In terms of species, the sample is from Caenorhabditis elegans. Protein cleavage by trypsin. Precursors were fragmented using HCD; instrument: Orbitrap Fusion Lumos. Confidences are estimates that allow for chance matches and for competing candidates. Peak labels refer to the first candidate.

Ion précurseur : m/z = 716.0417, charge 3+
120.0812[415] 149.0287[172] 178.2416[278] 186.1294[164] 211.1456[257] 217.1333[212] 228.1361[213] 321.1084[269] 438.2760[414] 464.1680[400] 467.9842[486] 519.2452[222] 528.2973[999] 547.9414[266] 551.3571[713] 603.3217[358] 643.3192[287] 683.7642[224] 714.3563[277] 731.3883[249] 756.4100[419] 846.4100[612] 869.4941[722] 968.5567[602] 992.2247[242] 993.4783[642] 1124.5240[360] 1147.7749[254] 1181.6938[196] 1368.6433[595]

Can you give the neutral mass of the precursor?
Subtract 1.00728 from the m/z and multiply the result by 3: 2145.103 Da.

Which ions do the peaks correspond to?
603.3217 y5; 731.3883 y6 +Q; 846.4100 y7 +D; 993.4783 y8 +F; 1124.5240 y9 +M; 1368.6433 y11 +PF; 228.1361 b3 +AGV; 438.2760 b5 +PL; 551.3571 b6 +I; 714.3563 y6-17; 211.1456 int. PL; 120.0812 immonium F

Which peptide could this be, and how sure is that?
{"AGVPLINIPFMFDQNLNSR": "very high"}